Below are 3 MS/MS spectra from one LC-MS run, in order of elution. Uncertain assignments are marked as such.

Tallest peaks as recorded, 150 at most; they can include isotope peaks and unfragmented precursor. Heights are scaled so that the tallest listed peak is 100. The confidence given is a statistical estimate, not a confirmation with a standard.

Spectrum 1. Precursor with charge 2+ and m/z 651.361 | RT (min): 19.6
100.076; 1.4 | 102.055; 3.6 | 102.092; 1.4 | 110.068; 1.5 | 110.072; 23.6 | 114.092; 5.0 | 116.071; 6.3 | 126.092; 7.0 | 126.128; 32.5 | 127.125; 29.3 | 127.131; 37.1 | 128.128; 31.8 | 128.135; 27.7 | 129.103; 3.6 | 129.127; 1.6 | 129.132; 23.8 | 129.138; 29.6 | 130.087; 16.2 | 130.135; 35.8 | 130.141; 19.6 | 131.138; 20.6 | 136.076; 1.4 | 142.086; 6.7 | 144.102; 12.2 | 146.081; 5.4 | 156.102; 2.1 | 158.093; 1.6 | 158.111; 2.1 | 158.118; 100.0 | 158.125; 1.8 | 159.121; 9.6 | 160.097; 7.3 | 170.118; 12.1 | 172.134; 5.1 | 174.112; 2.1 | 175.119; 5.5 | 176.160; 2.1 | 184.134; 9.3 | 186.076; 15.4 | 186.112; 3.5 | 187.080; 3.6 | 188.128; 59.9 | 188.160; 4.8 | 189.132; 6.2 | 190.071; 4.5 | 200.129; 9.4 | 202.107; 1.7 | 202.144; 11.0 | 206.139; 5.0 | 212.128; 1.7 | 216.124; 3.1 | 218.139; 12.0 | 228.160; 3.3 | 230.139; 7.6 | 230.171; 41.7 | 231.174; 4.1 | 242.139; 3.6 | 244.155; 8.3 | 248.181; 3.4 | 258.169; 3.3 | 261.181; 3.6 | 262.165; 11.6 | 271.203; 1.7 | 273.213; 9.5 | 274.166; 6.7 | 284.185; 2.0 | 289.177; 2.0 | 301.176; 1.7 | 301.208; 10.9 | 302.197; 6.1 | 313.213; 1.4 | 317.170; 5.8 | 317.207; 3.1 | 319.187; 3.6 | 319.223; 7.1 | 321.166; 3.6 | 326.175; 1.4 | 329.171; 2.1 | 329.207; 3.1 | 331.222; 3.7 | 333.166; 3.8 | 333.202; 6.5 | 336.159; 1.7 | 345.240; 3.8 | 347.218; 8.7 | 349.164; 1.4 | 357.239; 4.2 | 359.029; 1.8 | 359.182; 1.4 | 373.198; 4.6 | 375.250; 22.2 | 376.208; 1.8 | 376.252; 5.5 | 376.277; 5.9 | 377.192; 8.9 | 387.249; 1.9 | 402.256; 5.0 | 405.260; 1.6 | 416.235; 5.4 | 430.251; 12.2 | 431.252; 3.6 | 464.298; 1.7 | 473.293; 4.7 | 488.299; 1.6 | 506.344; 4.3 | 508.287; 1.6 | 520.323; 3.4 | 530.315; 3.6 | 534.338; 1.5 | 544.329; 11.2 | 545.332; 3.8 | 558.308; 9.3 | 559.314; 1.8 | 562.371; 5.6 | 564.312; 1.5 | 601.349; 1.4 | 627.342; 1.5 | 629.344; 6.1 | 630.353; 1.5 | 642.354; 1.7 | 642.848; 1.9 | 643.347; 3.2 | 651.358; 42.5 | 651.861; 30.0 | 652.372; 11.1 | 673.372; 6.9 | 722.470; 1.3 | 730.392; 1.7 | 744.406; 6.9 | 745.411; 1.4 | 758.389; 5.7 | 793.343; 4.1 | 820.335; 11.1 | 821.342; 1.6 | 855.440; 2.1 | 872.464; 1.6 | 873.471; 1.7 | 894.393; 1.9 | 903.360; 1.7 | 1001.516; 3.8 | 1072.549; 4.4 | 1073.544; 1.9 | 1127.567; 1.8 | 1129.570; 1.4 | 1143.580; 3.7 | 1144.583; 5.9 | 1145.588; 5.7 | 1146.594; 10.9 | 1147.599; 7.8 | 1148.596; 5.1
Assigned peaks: 102.055 (imm. E), 126.128 (reporter), 127.125 (reporter), 127.131 (reporter), 128.128 (reporter), 128.135 (reporter), 129.127 (reporter), 129.132 (reporter), 129.138 (reporter), 130.135 (reporter), 130.141 (reporter), 131.138 (reporter), 230.171 (whole tag), 231.174 (whole tag M+1), 273.213 (a1), 301.208 (b1), 376.277 (y1), 402.256 (a2), 430.251 (b2), 431.252 (b2 M+1), 473.293 (y2), 530.315 (a3), 544.329 (y3), 545.332 (y3 M+1), 558.308 (b3), 559.314 (b3 M+1), 601.349 (a4), 629.344 (b4), 630.353 (b4 M+1), 642.354 (prec-H2O^2), 642.848 (prec-NH3^2), 651.358 (prec^2), 651.861 (prec^2 M+1), 673.372 (y4), 730.392 (a5), 744.406 (y5), 745.411 (y5 M+1), 758.389 (b5), 855.440 (y6-NH3), 872.464 (y6), 873.471 (y6 M+1), 1001.516 (y7)
Suggested sequence: (tmt)-AEQAEAD(-h2o)K(tmt)
Conf.: 40%

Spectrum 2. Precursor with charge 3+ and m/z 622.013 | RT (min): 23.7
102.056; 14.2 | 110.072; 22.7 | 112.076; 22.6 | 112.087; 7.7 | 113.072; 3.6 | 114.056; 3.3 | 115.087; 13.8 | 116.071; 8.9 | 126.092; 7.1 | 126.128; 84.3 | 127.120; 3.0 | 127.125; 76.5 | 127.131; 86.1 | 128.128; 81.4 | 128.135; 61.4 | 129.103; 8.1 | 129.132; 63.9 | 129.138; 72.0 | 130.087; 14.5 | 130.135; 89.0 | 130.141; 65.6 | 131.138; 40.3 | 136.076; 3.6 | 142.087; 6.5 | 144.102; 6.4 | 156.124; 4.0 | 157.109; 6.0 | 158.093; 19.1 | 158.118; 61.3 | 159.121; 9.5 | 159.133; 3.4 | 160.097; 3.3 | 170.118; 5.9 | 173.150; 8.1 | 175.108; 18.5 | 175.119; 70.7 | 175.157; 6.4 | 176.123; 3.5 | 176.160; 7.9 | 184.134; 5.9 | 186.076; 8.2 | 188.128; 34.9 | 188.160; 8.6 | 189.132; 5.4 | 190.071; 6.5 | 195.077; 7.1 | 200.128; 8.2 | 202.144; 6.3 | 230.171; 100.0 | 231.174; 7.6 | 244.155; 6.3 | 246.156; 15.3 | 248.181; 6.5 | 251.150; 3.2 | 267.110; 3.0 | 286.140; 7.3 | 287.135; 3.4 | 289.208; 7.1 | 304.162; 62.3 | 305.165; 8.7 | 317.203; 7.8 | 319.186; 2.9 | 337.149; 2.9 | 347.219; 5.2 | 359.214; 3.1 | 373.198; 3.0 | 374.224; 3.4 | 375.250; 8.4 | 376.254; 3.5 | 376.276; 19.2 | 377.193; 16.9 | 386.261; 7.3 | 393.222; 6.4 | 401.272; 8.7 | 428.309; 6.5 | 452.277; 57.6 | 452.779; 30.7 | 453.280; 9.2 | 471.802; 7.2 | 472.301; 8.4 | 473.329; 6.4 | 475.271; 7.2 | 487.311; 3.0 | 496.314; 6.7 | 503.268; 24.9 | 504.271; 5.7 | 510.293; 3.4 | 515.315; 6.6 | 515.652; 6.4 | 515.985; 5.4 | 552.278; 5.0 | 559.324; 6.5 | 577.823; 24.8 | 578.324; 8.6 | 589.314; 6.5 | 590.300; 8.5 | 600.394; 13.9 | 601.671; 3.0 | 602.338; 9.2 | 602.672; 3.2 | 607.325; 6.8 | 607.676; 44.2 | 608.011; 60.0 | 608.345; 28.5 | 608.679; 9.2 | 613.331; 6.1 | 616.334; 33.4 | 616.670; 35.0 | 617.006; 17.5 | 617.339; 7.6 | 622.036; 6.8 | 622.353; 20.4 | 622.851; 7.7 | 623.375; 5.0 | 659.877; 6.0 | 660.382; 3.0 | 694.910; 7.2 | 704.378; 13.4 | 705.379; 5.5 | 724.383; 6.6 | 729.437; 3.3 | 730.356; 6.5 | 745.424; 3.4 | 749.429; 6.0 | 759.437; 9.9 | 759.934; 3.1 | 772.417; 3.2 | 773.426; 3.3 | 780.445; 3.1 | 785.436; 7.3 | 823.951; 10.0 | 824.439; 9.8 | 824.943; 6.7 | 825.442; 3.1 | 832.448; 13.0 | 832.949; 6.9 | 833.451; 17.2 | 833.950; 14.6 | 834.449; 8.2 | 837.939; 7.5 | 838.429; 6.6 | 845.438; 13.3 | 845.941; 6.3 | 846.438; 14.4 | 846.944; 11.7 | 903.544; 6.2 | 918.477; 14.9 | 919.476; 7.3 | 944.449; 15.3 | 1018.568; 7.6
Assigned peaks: 102.056 (imm. E), 112.087 (imm. R-NH3), 126.128 (reporter), 127.120 (reporter), 127.125 (reporter), 127.131 (reporter), 128.128 (reporter), 128.135 (reporter), 129.132 (reporter), 129.138 (reporter), 130.135 (reporter), 130.141 (reporter), 131.138 (reporter), 157.109 (y1-H2O), 158.093 (y1-NH3), 175.119 (y1), 176.123 (y1 M+1), 230.171 (whole tag), 231.174 (whole tag M+1), 287.135 (y2-NH3), 289.208 (a1), 304.162 (y2), 305.165 (y2 M+1), 317.203 (b1), 374.224 (b2), 452.277 (y5^2), 452.779 (y5^2 M+1), 453.280 (y5^2 M+2), 475.271 (a3), 503.268 (b3), 504.271 (b3 M+1), 559.324 (y7^2), 590.300 (b4), 600.394 (internal LK(tmt)E), 729.437 (internal LK(tmt)EE), 780.445 (b10^2), 903.544 (y5), 1018.568 (y6)
Suggested sequence: (tmt)-SGESRVDLK(tmt)EER selected as M+1
Conf.: 90%
PTMs: a TMT 6/10/11-plex tag on the N-terminus and a TMT 6/10/11-plex tag on K9
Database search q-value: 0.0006
From protein: Cardiomyopathy-associated protein 5 (Cmya5, Q70KF4)
Residues: 2433-2444
Protein's organism: Mus musculus

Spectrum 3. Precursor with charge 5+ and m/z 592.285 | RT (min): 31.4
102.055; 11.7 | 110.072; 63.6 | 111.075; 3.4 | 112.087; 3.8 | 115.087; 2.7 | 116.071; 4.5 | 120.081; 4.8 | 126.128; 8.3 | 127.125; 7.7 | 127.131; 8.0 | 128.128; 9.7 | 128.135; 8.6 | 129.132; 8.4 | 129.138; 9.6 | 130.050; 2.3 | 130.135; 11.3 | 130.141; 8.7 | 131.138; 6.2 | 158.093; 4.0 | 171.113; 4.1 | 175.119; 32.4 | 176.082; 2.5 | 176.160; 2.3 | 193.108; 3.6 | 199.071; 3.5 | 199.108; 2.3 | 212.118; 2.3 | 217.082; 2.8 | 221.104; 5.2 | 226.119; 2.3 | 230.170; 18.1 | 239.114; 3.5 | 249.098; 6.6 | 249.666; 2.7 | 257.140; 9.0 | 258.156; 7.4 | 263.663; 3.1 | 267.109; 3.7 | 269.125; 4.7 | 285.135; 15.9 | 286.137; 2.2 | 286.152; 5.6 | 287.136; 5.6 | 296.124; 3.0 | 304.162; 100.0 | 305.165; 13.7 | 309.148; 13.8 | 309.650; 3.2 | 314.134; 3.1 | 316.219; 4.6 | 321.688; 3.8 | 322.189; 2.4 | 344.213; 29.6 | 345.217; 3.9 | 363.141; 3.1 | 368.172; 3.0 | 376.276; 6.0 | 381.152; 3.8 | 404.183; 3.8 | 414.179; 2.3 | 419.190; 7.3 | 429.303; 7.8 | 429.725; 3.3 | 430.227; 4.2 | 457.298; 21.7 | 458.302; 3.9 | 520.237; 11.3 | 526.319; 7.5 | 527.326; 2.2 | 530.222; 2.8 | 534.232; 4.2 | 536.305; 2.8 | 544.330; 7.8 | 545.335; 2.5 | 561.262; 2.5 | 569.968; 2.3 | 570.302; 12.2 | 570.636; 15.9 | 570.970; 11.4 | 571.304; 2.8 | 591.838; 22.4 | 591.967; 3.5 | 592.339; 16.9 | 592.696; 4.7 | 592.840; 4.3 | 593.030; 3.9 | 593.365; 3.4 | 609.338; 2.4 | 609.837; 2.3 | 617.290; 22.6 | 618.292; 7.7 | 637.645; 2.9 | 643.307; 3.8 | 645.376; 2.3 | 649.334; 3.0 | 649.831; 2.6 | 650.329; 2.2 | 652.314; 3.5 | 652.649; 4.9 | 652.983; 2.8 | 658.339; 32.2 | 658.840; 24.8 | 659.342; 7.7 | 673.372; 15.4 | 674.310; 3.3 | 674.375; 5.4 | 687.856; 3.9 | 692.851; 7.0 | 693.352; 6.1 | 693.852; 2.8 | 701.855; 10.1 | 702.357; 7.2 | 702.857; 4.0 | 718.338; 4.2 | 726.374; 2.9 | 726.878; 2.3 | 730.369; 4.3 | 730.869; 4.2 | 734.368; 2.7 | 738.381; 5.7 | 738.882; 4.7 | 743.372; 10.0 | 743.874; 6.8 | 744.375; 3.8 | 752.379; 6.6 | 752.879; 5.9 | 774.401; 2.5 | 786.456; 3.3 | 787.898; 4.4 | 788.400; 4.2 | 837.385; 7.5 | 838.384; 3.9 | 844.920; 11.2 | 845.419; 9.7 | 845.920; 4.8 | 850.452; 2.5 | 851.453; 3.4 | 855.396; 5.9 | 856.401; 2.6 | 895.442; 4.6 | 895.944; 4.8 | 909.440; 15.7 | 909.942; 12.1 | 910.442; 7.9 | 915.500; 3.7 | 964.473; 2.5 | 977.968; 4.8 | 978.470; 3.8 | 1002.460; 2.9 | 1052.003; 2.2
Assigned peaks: 102.055 (imm. E), 110.072 (imm. H), 111.075 (imm. H M+1), 112.087 (imm. R-NH3), 120.081 (imm. F), 126.128 (reporter), 127.125 (reporter), 127.131 (reporter), 128.128 (reporter), 128.135 (reporter), 129.132 (reporter), 129.138 (reporter), 130.135 (reporter), 130.141 (reporter), 131.138 (reporter), 158.093 (y1-NH3), 171.113 (internal TP-CO), 175.119 (y1), 199.071 (internal SE-H2O), 199.108 (internal TP), 217.082 (internal SE), 221.104 (internal HT-H2O), 230.170 (whole tag), 239.114 (internal HT), 249.098 (internal EH-H2O), 257.140 (internal HF-CO), 267.109 (internal EH), 285.135 (internal HF), 286.137 (internal HF M+1), 286.152 (y2-H2O), 287.136 (y2-NH3), 296.124 (internal PTD-H2O), 304.162 (y2), 305.165 (y2 M+1), 309.148 (y5^2), 309.650 (y5^2 M+1), 314.134 (internal PTD), 316.219 (a1), 344.213 (b1), 345.217 (b1 M+1), 363.141 (internal NEH-H2O), 381.152 (internal NEH), 414.179 (internal EHF), 419.190 (y3), 429.303 (a2), 457.298 (b2), 458.302 (b2 M+1), 520.237 (y4), 526.319 (b3-H2O), 527.326 (b3-H2O M+1), 530.222 (internal ERED), 536.305 (b7^2), 544.330 (b3), 545.335 (b3 M+1), 561.262 (y9-H2O^2), 617.290 (y5), 618.292 (y5 M+1), 645.376 (a4), 649.334 (b9-H2O^2), 649.831 (b9-H2O^2 M+1), 650.329 (b9-H2O^2 M+2), 652.314 (b15^3), 652.649 (b15^3 M+1), 652.983 (b15^3 M+2), 658.339 (b9^2), 658.840 (b9^2 M+1), 659.342 (b9^2 M+2), 673.372 (b4), 674.375 (b4 M+1), 692.851 (b10-H2O^2), 693.352 (b10-H2O^2 M+1), 693.852 (b10-H2O^2 M+2), 701.855 (b10^2), 702.357 (b10^2 M+1), 702.857 (b10^2 M+2), 718.338 (y6), 743.372 (b11-H2O^2), 743.874 (b11-H2O^2 M+1), 744.375 (b11-H2O^2 M+2), 752.379 (b11^2), 752.879 (b11^2 M+1), 786.456 (b5), 787.898 (b12^2), 788.400 (b12^2 M+1), 837.385 (y7-H2O), 838.384 (y7-H2O M+1), 844.920 (b13^2), 845.419 (b13^2 M+1), 845.920 (b13^2 M+2), 855.396 (y7), 856.401 (y7 M+1), 909.440 (b14^2), 909.942 (b14^2 M+1), 910.442 (b14^2 M+2), 915.500 (b6), 977.968 (b15^2), 978.470 (b15^2 M+1), 1002.460 (y8)
Suggested sequence: (tmt)-NLSELEREDSTANEHFHTPTDER selected as M+1
Conf.: 99%
PTMs: a TMT 6/10/11-plex tag on the N-terminus
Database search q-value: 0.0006

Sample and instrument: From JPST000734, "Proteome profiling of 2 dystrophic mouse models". The analysed material came from Mus musculus. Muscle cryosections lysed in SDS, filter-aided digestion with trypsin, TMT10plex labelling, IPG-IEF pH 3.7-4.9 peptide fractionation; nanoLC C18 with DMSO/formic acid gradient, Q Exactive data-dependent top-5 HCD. Experimental condition: strain: C57BL/6 background; material: tibialis anterior muscle; health: mixed: healthy and Duchenne muscular dystrophy models; time: 80 weeks of age; multiplexed genotypes: wild type, mdx, mdx52 (3 mice each); fraction: IEF fraction 46. The proteins had been digested by trypsin. The instrument in this experiment was Q Exactive; ions were fragmented by HCD.